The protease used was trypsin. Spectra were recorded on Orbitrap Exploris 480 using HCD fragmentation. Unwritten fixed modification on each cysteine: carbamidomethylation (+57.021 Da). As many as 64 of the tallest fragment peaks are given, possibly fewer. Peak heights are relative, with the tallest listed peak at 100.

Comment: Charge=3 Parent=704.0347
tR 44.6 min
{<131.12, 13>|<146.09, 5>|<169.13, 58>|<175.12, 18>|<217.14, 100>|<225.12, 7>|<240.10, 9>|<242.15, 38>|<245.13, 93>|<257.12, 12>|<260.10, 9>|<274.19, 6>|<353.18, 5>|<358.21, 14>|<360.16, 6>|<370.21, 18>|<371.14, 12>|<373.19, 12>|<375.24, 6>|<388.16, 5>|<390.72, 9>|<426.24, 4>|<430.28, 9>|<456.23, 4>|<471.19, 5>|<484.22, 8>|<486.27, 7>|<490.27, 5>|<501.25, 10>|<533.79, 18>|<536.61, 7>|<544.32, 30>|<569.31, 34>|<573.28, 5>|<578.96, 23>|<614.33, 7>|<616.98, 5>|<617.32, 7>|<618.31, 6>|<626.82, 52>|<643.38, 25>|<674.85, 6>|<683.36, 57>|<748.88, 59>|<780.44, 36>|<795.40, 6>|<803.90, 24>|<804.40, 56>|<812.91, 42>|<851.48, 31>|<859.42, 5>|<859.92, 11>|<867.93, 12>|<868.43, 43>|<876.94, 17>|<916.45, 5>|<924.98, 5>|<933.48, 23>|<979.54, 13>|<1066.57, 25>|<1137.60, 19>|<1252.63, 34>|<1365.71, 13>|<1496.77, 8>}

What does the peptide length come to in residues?
19 residues in total.

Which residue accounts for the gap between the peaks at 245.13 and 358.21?
The interval measures 113.08 and matches leucine or isoleucine (L/I), residue mass 113.08.

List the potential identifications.
LMLQQMIDASQAHVNGVVR
Chance of being right: 99%
Also possible: none close

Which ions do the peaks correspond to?
217.14 → a2
245.13 → b2
748.88 → y14^2
683.36 → y13^2
804.40 → y15-NH3^2
626.82 → y12^2
868.43 → y16-NH3^2
812.91 → y15^2
242.15 → internal-LQ
780.44 → y7
1252.63 → y12
569.31 → y11^2
851.48 → y8
544.32 → y5
643.38 → y6
1066.57 → y10
803.90 → y15-H2O^2
933.48 → y17^2
1137.60 → y11
370.21 → internal-LQQ
175.12 → y1
533.79 → y10^2
876.94 → y16^2
358.21 → b3
979.54 → y9
1365.71 → y13
257.12 → internal-QQ
373.19 → internal-MLQ
867.93 → y16-H2O^2
501.25 → internal-MLQQ
430.28 → y4
260.10 → internal-QM
390.72 → y7^2
1496.77 → y14
614.33 → b5
486.27 → b4
274.19 → y2
618.31 → y12-NH3^2
674.85 → y13-NH3^2
360.16 → internal-MID
924.98 → y17-NH3^2
490.27 → y9^2
388.16 → internal-QQM
426.24 → y8^2

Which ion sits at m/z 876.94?
m/z 876.94 is identified as y16^2, representing the last 16 residues (QQMIDASQAHVNGVVR), charge 2+.

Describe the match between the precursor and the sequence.
Since the calculated m/z is 704.0347, the error works out to 0.0 ppm.

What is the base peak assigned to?
At m/z 217.14: a2, corresponding to the first 2 residues (LM), charge 1+, minus CO.